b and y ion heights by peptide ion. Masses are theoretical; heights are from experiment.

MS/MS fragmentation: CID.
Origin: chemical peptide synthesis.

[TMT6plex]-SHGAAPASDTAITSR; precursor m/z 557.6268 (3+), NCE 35
175.12 | 10 = y1; 227.63 | 100 = b2(2+); 238.65 | 10 = y4(2+); 256.14 | 160 = b3(2+); 262.15 | 20 = y2; 291.66 | 320 = b4(2+); 327.18 | 440 = b5(2+); 363.20 | 120 = y3
375.71 | 130 = b6(2+); 411.23 | 290 = b7(2+); 454.26 | 140 = b2; 476.28 | 200 = y4; 509.76 | 939 = y10(2+); 512.26 | 300 = b9(2+); 545.28 | 290 = y11(2+); 547.32 | 130 = y5
562.78 | 30 = b10(2+); 580.80 | 10 = y12(2+); 582.32 | 160 = b4; 598.30 | 170 = b11(2+); 609.31 | 10 = y13(2+); 648.37 | 150 = y6; 653.36 | 999 = b5; 654.84 | 380 = b12(2+)
705.36 | 50 = b13(2+); 748.88 | 10 = b14(2+); 763.39 | 120 = y7; 821.45 | 20 = b7; 850.43 | 240 = y8; 921.46 | 80 = y9; 1018.52 | 220 = y10; 1089.55 | 10 = y11

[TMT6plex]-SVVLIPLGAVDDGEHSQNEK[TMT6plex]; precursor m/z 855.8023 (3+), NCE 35
317.20 | 30 = b1; 376.28 | 160 = y1; 416.27 | 90 = b2; 486.26 | 280 = y6(2+); 505.32 | 110 = y2; 515.34 | 150 = b3; 579.29 | 260 = y8(2+); 619.36 | 210 = y3
628.42 | 529 = b4; 636.80 | 350 = y9(2+); 694.32 | 100 = y10(2+); 741.51 | 999 = b5; 743.85 | 120 = y11(2+); 747.42 | 150 = y4; 779.37 | 60 = y12(2+); 807.88 | 130 = y13(2+)
834.45 | 549 = y5; 838.56 | 40 = b6; 864.42 | 30 = y14(2+); 866.48 | 110 = b15(2+); 909.99 | 120 = b16(2+); 912.95 | 529 = y15(2+); 951.64 | 50 = b7; 969.49 | 90 = y16(2+)
971.51 | 150 = y6; 974.02 | 60 = b17(2+); 1008.67 | 40 = b8; 1026.03 | 70 = y17(2+); 1031.04 | 70 = b18(2+); 1075.57 | 70 = y18(2+); 1079.70 | 50 = b9; 1095.57 | 140 = b19(2+)
1100.55 | 20 = y7; 1157.57 | 70 = y8; 1178.77 | 40 = b10; 1272.60 | 50 = y9; 1293.80 | 110 = b11; 1387.63 | 80 = y10; 1408.82 | 160 = b12; 1465.85 | 10 = b13
1486.70 | 20 = y11; 1594.89 | 70 = b14; 1614.76 | 20 = y13; 1824.89 | 10 = y15

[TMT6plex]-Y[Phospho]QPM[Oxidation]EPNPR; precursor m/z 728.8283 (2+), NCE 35
272.17 | 180 = y2; 473.20 | 70 = b1; 483.27 | 579 = y4; 601.26 | 180 = b2; 612.31 | 150 = y5; 698.31 | 999 = b3; 845.35 | 100 = b4; 856.40 | 90 = y7
974.39 | 320 = b5; 984.46 | 30 = y8; 1185.48 | 190 = b7; 1282.54 | 20 = b8

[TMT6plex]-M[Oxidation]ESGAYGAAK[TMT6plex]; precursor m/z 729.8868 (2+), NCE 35
376.28 | 466 = y1; 377.21 | 125 = b1; 433.75 | 92 = y7(2+); 447.31 | 308 = y2; 477.27 | 125 = y8(2+); 506.25 | 358 = b2; 518.35 | 100 = y3; 541.79 | 117 = y9(2+)
575.37 | 583 = y4; 593.28 | 225 = b3; 650.30 | 250 = b4; 721.34 | 999 = b5; 738.43 | 500 = y5; 809.47 | 183 = y6; 866.49 | 416 = y7; 884.40 | 250 = b6
941.42 | 67 = b7; 953.53 | 583 = y8; 1012.46 | 341 = b8; 1082.57 | 450 = y9; 1083.50 | 433 = b9

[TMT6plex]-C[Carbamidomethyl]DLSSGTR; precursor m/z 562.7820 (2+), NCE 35
175.12 | 60 = y1; 333.19 | 20 = y3; 390.20 | 100 = b1; 420.22 | 50 = y4; 505.23 | 999 = b2; 507.25 | 90 = y5; 618.31 | 150 = b3; 620.34 | 939 = y6
705.34 | 180 = b4; 735.36 | 130 = y7; 792.38 | 120 = b5; 849.40 | 120 = b6; 950.45 | 150 = b7

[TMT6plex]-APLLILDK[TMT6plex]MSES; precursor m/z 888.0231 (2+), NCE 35
301.21 | 330 = b1; 398.26 | 30 = b2; 511.34 | 220 = b3; 576.31 | 20 = y8(2+); 624.43 | 350 = b4; 661.94 | 210 = b8(2+); 689.40 | 20 = y10(2+); 727.46 | 300 = b9(2+)
737.51 | 430 = b5; 770.98 | 320 = b10(2+); 810.42 | 999 = y5; 835.50 | 989 = b11(2+); 850.60 | 170 = b6; 925.45 | 290 = y6; 965.62 | 769 = b7; 1038.53 | 480 = y7
1151.62 | 320 = y8; 1264.70 | 170 = y9; 1322.88 | 10 = b8; 1377.79 | 30 = y10; 1453.92 | 10 = b9; 1474.84 | 999 = y11

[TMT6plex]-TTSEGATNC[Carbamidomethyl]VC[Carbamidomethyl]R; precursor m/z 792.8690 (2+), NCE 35
331.22 | 220 = b1; 335.15 | 50 = y2; 432.27 | 160 = b2; 434.22 | 40 = y3; 519.30 | 180 = b3; 577.24 | 50 = y10(2+); 594.25 | 110 = y4; 627.76 | 10 = y11(2+)
648.34 | 699 = b4; 705.36 | 180 = b5; 708.29 | 100 = y5; 776.40 | 370 = b6; 809.34 | 170 = y6; 877.45 | 160 = b7; 880.38 | 90 = y7; 937.40 | 999 = y8
991.49 | 190 = b8; 1066.44 | 170 = y9; 1151.52 | 170 = b9; 1153.47 | 390 = y10; 1250.59 | 250 = b10; 1254.52 | 539 = y11; 1410.62 | 180 = b11

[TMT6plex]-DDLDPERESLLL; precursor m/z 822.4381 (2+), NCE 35
345.20 | 40 = b1; 460.22 | 110 = b2; 573.31 | 30 = b3; 600.29 | 10 = b8(2+); 643.81 | 20 = b9(2+); 688.34 | 889 = b4; 700.35 | 60 = b10(2+); 730.45 | 70 = y6
756.89 | 140 = b11(2+); 914.43 | 40 = b6; 956.54 | 999 = y8; 1071.57 | 20 = y9; 1184.65 | 80 = y10; 1299.68 | 30 = y11

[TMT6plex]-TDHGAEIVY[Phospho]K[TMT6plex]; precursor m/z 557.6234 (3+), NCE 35
292.16 | 50 = b3(2+); 320.67 | 120 = b4(2+); 356.18 | 140 = b5(2+); 359.69 | 250 = y3(2+); 376.28 | 150 = y1; 416.23 | 220 = y4(2+); 420.71 | 999 = b6(2+); 446.24 | 70 = b2
477.25 | 709 = b7(2+); 480.75 | 20 = y5(2+); 516.27 | 20 = y6(2+); 526.78 | 340 = b8(2+); 544.78 | 20 = y7(2+); 583.30 | 110 = b3; 613.31 | 30 = y8(2+); 619.31 | 689 = y2
640.33 | 40 = b4; 648.30 | 130 = b9(2+); 711.36 | 80 = b5; 718.37 | 659 = y3; 831.46 | 180 = y4; 840.40 | 170 = b6; 953.49 | 80 = b7; 960.50 | 20 = y5

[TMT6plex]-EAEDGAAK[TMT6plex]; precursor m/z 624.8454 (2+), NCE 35
359.21 | 170 = b1; 376.28 | 160 = y1; 430.25 | 90 = b2; 447.31 | 110 = y2; 518.35 | 40 = y3; 559.29 | 210 = b3; 575.37 | 979 = y4; 674.32 | 999 = b4
690.40 | 200 = y5; 731.34 | 60 = b5; 802.38 | 110 = b6; 819.44 | 90 = y6; 873.42 | 110 = b7; 890.48 | 230 = y7

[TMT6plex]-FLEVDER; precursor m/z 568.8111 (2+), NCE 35
175.12 | 110 = y1; 304.16 | 619 = y2; 377.24 | 70 = b1; 419.19 | 10 = y3; 490.32 | 50 = b2; 518.26 | 100 = y4; 619.37 | 160 = b3; 647.30 | 20 = y5
718.43 | 80 = b4; 760.38 | 70 = y6; 833.46 | 999 = b5; 962.50 | 240 = b6